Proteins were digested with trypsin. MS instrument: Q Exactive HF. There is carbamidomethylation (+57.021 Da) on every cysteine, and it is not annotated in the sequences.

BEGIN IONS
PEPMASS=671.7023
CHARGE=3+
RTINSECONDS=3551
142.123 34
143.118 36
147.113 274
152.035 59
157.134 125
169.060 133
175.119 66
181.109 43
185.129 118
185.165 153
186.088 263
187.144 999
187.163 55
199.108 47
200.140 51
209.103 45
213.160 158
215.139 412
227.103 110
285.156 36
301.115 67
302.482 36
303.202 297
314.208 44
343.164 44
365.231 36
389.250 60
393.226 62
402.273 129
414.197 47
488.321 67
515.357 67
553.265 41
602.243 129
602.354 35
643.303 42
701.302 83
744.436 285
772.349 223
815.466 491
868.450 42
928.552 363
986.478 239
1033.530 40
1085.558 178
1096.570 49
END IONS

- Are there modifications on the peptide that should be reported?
  None to report.

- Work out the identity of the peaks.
  a2 (187.14), y8 (815.47), b2 (215.14), y9 (928.55), y3 (303.20), y7 (744.44), y1 (147.11), int AN (186.09), b10 (986.48), b11 (1085.56), int IV (213.16), int IV-28 (185.17), y4 (402.27), int LA-28 (157.13), int LA (185.13), y5 (515.36), int AND (301.12), int AK (200.14), int LAND (414.20), int NDL (343.16), b3 (314.21)

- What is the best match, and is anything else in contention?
  TIVAKGDGDEVLANDLVGVK [0.99]

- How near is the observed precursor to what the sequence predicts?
  By calculation the m/z is 671.7003, which means an error of +3.0 ppm.